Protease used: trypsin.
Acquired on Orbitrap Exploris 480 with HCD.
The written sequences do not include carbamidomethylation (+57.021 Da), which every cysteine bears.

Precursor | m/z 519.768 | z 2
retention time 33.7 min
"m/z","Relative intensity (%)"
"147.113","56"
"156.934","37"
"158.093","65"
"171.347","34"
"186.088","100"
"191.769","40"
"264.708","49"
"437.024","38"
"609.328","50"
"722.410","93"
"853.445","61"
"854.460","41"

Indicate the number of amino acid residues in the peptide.
It contains 9 residues.

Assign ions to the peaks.
y1 at 147.113; a2 at 158.093; b2 at 186.088; y5 at 609.328; y6 at 722.410; y7 at 853.445

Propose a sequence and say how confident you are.
NAMLYDALK
Est. probability: 99%

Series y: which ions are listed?
y1, y5, y6 and y7.

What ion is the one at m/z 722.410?
The m/z 722.410 peak is y6, meaning the last 6 residues (LYDALK), charge 1+.